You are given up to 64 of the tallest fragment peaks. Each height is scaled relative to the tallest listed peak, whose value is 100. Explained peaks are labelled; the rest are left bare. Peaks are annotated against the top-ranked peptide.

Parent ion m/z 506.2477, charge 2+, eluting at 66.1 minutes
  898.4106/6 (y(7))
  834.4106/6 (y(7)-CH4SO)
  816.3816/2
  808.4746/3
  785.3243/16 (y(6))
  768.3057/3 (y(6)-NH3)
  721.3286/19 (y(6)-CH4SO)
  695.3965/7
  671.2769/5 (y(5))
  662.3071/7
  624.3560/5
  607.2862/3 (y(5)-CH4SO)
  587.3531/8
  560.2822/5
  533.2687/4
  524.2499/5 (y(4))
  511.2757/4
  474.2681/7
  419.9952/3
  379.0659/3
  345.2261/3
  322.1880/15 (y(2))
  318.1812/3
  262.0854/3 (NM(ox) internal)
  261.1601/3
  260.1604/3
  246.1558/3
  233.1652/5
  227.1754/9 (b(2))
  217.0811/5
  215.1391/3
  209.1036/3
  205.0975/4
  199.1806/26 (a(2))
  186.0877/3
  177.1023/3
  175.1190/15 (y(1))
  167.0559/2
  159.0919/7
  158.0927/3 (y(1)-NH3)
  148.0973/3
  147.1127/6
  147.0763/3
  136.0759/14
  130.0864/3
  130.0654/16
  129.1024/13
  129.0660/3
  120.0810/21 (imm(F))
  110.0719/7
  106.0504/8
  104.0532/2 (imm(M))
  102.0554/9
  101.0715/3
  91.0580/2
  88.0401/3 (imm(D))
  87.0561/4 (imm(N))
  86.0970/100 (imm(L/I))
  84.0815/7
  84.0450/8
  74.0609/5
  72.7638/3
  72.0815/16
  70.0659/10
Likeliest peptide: ILNM(ox)SDFR, probability 99%
Modified residues: oxidation on M4; Chemical formula: C43H70N12O14S; Intensity explained: 52%; Cleavages seen: 6 of 7; Observed mass: 1010.481 Da
Looks chimeric with: GFLAIQAHR, 2+, precursor 506.79. Ions: 205.0975 b(2); 318.1812 b(3); 511.2757 y(4); 624.3560 y(5); 695.3965 y(6); 808.4746 y(7)

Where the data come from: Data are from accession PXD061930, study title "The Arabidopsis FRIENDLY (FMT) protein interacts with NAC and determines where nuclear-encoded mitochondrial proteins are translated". Biological source: Arabidopsis thaliana. The sample: material: seedlings; time: 8 days growth, 6 h biotin labelling; medium: liquid medium; extract: streptavidin-purified biotinylated proteins, on-bead trypsin digest. The digestion used trypsin. Which instrument? Q Exactive Plus.